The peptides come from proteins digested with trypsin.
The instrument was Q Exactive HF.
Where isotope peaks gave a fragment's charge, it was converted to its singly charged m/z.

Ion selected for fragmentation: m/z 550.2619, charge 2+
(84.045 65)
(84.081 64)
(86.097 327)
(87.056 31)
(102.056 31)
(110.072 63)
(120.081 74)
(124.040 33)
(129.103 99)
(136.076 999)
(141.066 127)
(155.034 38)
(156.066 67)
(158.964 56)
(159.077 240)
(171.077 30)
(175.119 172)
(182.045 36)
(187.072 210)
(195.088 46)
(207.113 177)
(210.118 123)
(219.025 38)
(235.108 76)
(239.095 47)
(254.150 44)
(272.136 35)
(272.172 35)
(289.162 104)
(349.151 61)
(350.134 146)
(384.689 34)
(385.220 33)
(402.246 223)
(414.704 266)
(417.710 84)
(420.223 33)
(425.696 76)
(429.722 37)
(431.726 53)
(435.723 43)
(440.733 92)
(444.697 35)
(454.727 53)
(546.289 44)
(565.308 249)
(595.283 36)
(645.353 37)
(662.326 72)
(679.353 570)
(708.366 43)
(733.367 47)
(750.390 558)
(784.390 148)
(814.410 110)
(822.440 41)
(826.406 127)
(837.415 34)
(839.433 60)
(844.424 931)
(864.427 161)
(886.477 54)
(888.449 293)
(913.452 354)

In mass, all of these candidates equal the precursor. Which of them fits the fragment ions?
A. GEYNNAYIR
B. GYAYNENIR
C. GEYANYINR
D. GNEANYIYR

Answer: C
Tally of matched b and y ions: 5 for A, 2 for B, 9 for C and 1 for D.

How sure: 0.99
Fragment assignments: {"84.045": "Imm-E-H2O", "86.097": "Imm-L/I", "87.056": "Imm-N", "102.056": "Imm-E", "136.076": "Imm-Y", "159.077": "a2", "175.119": "y1", "187.072": "b2", "207.113": "YA-CO internal", "235.108": "YA internal", "272.136": "y2-NH3", "289.162": "y2", "349.151": "YAN internal", "350.134": "b3", "385.220": "y3-NH3", "402.246": "y3", "565.308": "y4", "662.326": "y5-NH3", "679.353": "y5", "733.367": "y6-NH3", "750.390": "y6", "913.452": "y7"}